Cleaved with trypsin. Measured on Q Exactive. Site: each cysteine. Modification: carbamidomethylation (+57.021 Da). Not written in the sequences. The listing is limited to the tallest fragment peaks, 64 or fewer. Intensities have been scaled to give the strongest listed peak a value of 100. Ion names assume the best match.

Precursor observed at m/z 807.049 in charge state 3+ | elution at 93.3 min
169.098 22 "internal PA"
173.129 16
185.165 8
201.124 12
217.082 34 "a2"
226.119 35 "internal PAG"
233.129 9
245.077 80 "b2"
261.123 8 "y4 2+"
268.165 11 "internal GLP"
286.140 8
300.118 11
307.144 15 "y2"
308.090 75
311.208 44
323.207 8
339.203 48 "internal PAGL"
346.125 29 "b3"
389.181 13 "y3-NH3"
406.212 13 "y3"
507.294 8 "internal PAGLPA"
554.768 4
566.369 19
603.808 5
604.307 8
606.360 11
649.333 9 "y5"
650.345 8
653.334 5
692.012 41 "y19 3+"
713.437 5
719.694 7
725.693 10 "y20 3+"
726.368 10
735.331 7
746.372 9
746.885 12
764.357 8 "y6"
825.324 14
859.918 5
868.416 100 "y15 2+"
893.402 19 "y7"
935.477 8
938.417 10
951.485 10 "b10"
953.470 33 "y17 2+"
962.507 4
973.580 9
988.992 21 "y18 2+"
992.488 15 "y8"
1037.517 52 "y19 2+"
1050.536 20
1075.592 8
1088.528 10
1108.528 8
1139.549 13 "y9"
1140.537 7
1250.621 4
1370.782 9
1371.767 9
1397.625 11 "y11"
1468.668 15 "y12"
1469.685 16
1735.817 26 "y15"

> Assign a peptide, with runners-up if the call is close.
1) DETPAGLPAVAEEFVEDKDVCK [0.99]